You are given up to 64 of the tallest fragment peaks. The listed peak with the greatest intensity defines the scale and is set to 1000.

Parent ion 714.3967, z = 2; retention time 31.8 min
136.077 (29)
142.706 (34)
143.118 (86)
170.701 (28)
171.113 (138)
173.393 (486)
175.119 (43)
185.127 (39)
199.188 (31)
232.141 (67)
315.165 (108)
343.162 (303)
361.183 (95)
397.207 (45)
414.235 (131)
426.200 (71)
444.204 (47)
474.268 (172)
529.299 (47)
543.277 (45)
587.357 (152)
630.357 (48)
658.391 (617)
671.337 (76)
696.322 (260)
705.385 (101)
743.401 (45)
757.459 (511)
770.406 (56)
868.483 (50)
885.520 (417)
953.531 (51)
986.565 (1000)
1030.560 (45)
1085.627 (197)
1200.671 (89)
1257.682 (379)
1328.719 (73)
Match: VAGDVTQVAILEGR
Certainty: secure
Chemical formula: C61H106N18O21; Calculated monoisotopic mass: 1426.7780 Da; Mass error: +0.6 ppm; Share of listed intensity explained: 77%; Backbone bonds with an ion: 13 of 13; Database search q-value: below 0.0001; Observed mass: 1426.779 Da; Specificity: one end was not made by the enzyme; Order not shown by the fragments: none
Fragment assignments: 143.118 (a2), 171.113 (b2), 175.119 (y1), 185.127 (internal-AI), 232.141 (y2), 315.165 (a4), 343.162 (b4), 361.183 (y3), 474.268 (y4), 543.277 (b6), 587.357 (y5), 658.391 (y6), 671.337 (b7), 705.385 (prec-H2O²⁺), 757.459 (y7), 770.406 (b8), 868.483 (y8-NH3), 885.520 (y8), 986.565 (y9), 1085.627 (y10), 1200.671 (y11), 1257.682 (y12), 1328.719 (y13)

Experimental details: The biological material was derived from Ferrimicrobium acidiphilum DSM 19497. Experimental condition: run type: fraction series; strain: DSM 19497; material: cells; fraction: basic reverse phase fraction 08. The digesting enzyme was trypsin. The instrument in this experiment was Orbitrap Fusion; ions were fragmented by HCD.